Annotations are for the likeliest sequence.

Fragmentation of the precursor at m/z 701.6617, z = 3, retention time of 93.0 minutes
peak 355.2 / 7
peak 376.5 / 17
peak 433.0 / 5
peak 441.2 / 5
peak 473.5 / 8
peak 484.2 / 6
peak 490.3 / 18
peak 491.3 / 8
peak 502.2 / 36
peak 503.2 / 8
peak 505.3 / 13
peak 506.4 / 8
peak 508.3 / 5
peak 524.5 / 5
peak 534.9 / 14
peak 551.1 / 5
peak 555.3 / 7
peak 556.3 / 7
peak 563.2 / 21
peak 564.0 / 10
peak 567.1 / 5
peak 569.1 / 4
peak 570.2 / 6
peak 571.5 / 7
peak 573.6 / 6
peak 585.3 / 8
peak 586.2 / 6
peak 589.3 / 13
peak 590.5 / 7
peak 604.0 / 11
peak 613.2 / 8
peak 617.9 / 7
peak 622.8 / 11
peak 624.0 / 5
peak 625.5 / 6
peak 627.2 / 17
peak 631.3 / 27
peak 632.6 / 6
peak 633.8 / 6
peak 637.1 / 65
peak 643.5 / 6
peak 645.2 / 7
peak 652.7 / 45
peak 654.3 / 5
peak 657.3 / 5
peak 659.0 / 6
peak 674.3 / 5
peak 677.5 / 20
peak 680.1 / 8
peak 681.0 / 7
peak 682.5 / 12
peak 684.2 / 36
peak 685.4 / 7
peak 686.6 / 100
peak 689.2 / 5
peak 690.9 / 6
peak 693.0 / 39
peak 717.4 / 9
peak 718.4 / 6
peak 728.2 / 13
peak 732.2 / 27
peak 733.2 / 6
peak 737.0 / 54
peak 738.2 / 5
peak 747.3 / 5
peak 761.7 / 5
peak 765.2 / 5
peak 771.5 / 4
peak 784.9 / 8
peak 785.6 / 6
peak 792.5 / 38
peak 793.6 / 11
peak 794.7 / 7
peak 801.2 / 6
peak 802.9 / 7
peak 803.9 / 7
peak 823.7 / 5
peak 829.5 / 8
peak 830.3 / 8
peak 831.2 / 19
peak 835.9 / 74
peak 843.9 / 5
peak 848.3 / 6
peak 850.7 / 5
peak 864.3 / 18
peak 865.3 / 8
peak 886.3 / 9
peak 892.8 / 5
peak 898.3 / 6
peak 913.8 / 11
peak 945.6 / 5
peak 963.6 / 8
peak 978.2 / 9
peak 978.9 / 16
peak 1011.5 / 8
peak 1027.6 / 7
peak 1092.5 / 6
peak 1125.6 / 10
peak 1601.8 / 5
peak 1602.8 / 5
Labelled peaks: y4-H2O 484.2 | y4 502.2 | b7++ 534.9 | b8++ 563.2 | y5-H2O 613.2 | y5 631.3 | b9++ 637.1 | b10-H2O++ 677.5 | b10++ 686.6 | y6 732.2 | y6 isotope 733.2 | b11++ 737.0 | b4-H2O 747.3 | b4 765.2 | b12-H2O++ 792.5 | y7 831.2 | b5 864.3 | b5 isotope 865.3 | b14++ 913.8 | b15++ 978.9 | b6 1011.5 | y10 1092.5 | b8 1125.6 | b12 1601.8 | b12 isotope 1602.8
Likeliest peptide: [TMT6plex]-YQDEVFGGFVTEPQEE
Probability correct: 90%
Modifications: a TMT 6/10/11-plex tag on the N-terminus
Elemental formula: C92[13C]4H136N19[15N]O33
Monoisotopic mass: 2101.9683 Da
Mass error: -2.4 ppm
Protein: Ras GTPase-activating protein-binding protein 1 (G3BP1, Q13283)
Protein positions: 133-148
Observed mass: 2101.963 Da

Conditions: Species: Homo sapiens. Experimental condition: strain: HEK293T; material: cells; extract: phosphopeptide enrichment (Fe-NTA); fraction: 4. Peptides were produced with trypsin as the protease. Data were collected with CID fragmentation on Orbitrap Fusion Lumos. Low-resolution MS/MS; allow 0.5 m/z on fragment masses.